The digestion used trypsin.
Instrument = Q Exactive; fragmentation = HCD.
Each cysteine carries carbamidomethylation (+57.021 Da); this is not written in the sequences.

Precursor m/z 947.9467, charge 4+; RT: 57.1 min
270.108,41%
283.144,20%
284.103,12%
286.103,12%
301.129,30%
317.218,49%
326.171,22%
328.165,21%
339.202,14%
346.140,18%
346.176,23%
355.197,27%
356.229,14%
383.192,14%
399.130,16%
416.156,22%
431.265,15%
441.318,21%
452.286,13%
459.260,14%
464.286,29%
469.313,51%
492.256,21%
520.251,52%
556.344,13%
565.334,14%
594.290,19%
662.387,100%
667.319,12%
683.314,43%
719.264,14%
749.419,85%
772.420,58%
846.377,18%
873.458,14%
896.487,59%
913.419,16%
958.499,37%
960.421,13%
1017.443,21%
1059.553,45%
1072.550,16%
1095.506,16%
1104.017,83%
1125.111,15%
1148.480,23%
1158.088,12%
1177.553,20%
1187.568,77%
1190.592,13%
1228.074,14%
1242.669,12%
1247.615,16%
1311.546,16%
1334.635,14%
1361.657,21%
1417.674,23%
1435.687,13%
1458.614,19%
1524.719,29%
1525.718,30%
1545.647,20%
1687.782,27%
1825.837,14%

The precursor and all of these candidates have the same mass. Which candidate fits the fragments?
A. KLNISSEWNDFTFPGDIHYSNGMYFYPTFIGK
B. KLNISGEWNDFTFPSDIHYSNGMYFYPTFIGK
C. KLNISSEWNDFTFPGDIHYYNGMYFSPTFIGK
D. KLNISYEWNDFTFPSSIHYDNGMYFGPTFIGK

C
Matched b and y ions: 19 for A, 9 for B, 25 for C and 7 for D.

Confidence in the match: 99%
Peak assignments: y3 = 317.218 | y4 = 464.286 | y5 = 565.334 | y6 = 662.387 | y7 = 749.419 | y8 = 896.487 | y9 = 1059.553 | y10 = 1190.592 | y11 = 1247.615 | y12 = 1361.657 | y13 = 1524.719 | y14 = 1687.782 | y19++ = 1104.017 | y20++ = 1177.553 | y21++ = 1228.074 | b3 = 356.229 | b4 = 469.313 | b5 = 556.344 | b7 = 772.420 | b8 = 958.499 | b9 = 1072.550 | b10 = 1187.568 | b10++ = 594.290 | b11 = 1334.635 | b12 = 1435.687 | y19-NH3++ = 1095.506 | b3-NH3 = 339.202 | b4-NH3 = 452.286 | b12-H2O = 1417.674 | a4 = 441.318 | internal-PGD = 270.108 | internal-WN = 301.129 | internal-TFP-H2O = 328.165 | internal-TFP = 346.176 | internal-PGDI = 383.192 | internal-WND = 416.156 | internal-PTFI = 459.260 | internal-PGDIH = 520.251 | internal-PGDIHY = 683.314 | y13 iso1 = 1525.718